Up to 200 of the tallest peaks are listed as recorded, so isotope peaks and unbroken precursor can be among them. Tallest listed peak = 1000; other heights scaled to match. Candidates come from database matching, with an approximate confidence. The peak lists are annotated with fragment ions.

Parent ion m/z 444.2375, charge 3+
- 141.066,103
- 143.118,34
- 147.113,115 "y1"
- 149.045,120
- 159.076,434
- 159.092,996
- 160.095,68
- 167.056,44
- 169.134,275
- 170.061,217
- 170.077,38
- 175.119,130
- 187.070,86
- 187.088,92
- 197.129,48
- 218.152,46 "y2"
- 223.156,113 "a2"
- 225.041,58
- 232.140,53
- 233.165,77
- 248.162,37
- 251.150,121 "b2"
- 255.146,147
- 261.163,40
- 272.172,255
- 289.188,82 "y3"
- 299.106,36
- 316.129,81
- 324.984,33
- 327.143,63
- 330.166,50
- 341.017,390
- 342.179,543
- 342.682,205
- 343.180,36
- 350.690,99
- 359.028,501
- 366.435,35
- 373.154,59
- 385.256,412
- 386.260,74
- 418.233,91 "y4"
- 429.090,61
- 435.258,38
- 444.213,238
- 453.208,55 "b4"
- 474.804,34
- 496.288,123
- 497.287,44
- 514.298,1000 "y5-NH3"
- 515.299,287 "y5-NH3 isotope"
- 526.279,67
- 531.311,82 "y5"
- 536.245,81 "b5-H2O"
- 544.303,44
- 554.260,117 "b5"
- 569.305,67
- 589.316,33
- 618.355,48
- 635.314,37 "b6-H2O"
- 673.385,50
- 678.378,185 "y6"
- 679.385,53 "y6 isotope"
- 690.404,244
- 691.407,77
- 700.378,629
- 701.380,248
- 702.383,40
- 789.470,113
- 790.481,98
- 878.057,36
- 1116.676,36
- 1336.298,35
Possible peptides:
1. HISDTVFLEAAK - 0.90
Mods: none
Precursor error: -1.6 ppm
Intensity explained: 23%
Bonds covered: 9 of 11
Organism: Mus musculus
Observed mass: 1329.691 Da
Order not fixed by the main ion series: H1-I2, S3-D4

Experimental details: The biological source of the sample is Mus musculus. The sample was digested using trypsin. Tandem mass spectra were obtained on Orbitrap Exploris 480 by means of HCD fragmentation.